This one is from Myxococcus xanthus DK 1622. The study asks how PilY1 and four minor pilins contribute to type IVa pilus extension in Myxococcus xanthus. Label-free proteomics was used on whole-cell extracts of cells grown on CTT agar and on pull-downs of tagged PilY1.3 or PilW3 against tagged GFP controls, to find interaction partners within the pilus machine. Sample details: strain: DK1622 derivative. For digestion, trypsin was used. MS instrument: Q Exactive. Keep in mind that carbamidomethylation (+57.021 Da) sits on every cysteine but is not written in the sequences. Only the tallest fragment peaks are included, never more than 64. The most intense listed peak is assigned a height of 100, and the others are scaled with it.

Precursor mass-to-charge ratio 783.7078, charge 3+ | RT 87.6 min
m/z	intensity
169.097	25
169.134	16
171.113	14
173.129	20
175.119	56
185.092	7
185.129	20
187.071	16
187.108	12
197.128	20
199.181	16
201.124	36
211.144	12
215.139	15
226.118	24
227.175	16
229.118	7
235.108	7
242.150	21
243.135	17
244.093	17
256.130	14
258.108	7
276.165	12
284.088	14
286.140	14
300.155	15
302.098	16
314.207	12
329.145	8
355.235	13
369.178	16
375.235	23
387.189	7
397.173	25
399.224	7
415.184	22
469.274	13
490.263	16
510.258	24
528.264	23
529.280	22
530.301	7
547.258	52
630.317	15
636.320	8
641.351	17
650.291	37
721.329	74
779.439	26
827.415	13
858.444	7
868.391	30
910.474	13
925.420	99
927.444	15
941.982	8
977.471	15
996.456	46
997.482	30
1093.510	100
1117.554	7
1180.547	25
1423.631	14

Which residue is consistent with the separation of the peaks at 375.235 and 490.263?
Difference 115.028, in line with aspartate (D) (residue mass 115.027).

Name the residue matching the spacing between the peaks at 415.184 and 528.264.
That is a gap of 113.080, so it matches leucine or isoleucine (L/I) (residue mass 113.084).

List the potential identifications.
EGDLLLADVGGESPAGFACDVTR
Probability: 0.99

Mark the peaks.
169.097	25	int. PA
169.134	16	?
171.113	14	?
173.129	20	int. VT-CO
175.119	56	y_1
185.092	7	int. SP
185.129	20	?
187.071	16	b_2
187.108	12	?
197.128	20	?
199.181	16	int. LL-CO
201.124	36	int. VT
211.144	12	?
215.139	15	?
226.118	24	int. PAG
227.175	16	int. LL
229.118	7	int. DL
235.108	7	?
242.150	21	?
243.135	17	?
244.093	17	int. GGE
256.130	14	int. SPA
258.108	7	?
276.165	12	y_2
284.088	14	b_3-H2O
286.140	14	int. GDL
300.155	15	int. LAD
302.098	16	b_3
314.207	12	?
329.145	8	int. DVGG
355.235	13	?
369.178	16	?
375.235	23	y_3
387.189	7	a_4
397.173	25	b_4-H2O
399.224	7	int. GDLL
415.184	22	b_4
469.274	13	?
490.263	16	y_4
510.258	24	b_5-H2O
528.264	23	b_5
529.280	22	?
530.301	7	?
547.258	52	y_10^2
630.317	15	?
636.320	8	?
641.351	17	b_6
650.291	37	y_5
721.329	74	y_6
779.439	26	?
827.415	13	b_8
858.444	7	?
868.391	30	y_7
910.474	13	?
925.420	99	y_8
927.444	15	?
941.982	8	?
977.471	15	?
996.456	46	y_9
997.482	30	?
1093.510	100	y_10
1117.554	7	?
1180.547	25	y_11
1423.631	14	y_14
Further peaks fit a co-eluting peptide: ALGLLTVSDHIITGESLTPQER, 3+, precursor 784.09. Ions: b_2 185.129, b_3 242.150, b_4 355.235, y_5 630.317, y_10 1117.554